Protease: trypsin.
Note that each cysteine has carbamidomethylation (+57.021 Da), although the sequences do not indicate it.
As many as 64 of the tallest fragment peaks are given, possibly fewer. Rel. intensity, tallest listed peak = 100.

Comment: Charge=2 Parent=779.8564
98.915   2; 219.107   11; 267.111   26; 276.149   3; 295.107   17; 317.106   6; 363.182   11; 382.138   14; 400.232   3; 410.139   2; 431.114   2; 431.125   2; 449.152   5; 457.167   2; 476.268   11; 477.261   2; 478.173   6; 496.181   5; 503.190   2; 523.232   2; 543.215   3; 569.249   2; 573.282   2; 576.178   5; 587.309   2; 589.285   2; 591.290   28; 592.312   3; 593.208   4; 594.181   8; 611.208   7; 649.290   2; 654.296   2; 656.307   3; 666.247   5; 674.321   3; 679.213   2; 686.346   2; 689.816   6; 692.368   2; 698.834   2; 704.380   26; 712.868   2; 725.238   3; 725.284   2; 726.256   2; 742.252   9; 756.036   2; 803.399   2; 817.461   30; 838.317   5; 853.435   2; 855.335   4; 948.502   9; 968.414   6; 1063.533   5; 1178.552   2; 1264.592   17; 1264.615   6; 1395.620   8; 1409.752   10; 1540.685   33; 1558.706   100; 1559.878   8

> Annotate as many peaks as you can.
363.182 [y(3)], 476.268 [y(4)], 591.290 [y(5)], 704.380 [y(6)], 817.461 [y(7)], 948.502 [y(8)], 1063.533 [y(9)], 589.285 [y(10)++], 1264.615 [y(11)], 1395.620 [y(12)], 295.107 [b(2)], 382.138 [b(3)], 496.181 [b(4)], 611.208 [b(5)], 742.252 [b(6)], 855.335 [b(7)], 968.414 [b(8)], 573.282 [y(5)-H2O], 400.232 [y(7)-H2O++], 689.816 [y(12)-NH3++], 478.173 [b(4)-H2O], 593.208 [b(5)-H2O], 594.181 [b(5)-NH3], 725.238 [b(6)-NH3], 838.317 [b(7)-NH3], 267.111 [a(2)], 1558.706 [precursor], 317.106 [internal SND]

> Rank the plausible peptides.
1) YMSNDMLLDLTDK [99%]

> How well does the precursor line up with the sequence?
The calculated m/z is 779.8600, so the error is -4.6 ppm.

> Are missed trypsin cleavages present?
Missed sites: 0.